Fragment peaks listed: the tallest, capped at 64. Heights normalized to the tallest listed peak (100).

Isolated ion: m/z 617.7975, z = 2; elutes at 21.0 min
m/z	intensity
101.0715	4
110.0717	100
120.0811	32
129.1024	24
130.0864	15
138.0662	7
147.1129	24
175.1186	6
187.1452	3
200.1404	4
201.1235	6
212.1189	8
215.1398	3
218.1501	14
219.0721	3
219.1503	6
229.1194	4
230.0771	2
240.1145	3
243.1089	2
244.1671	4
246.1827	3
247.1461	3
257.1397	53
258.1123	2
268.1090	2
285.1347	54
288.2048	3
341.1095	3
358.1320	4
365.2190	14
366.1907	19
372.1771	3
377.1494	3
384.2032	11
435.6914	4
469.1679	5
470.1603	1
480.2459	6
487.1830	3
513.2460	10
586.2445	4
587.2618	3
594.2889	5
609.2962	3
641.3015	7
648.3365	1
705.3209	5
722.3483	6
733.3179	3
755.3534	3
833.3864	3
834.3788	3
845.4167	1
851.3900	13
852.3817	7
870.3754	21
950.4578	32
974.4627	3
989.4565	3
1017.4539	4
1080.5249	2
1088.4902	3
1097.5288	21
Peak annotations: {"147.1129": "y1 +K", "218.1501": "y2 +A", "365.2190": "y3 +F", "480.2459": "y4 +D", "594.2889": "y5 +N", "722.3483": "y6 +Q", "851.3900": "y7 +E", "950.4578": "y8 +V", "1097.5288": "y9 +F", "285.1347": "b2 +HF", "384.2032": "b3 +V", "513.2460": "b4 +E", "641.3015": "b5 +Q", "755.3534": "b6 +N", "870.3754": "b7 +D", "435.6914": "b7++", "1088.4902": "b9 +FA", "129.1024": "y1-H2O", "130.0864": "y1-NH3", "200.1404": "y2-H2O", "201.1235": "y2-NH3", "705.3209": "y6-NH3", "833.3864": "y7-H2O", "366.1907": "b3-H2O", "257.1397": "a2", "219.1503": "internal FV-CO", "229.1194": "internal VE", "230.0771": "internal ND", "243.1089": "internal QN", "247.1461": "internal FV", "101.0715": "immonium Q", "110.0717": "immonium H", "120.0811": "immonium F"}
Candidate: HFVEQNDFAK - 99%
Modified residues: none | Formula: C56H79N15O17 | Monoisotopic mass: 1233.5778 Da | Error: +2.1 ppm | Bonds covered: 9 of 9 | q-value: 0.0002 | Residues the ladder does not order: none

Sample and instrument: Enzymatic digestion was performed using trypsin. The peptides were measured on Q Exactive.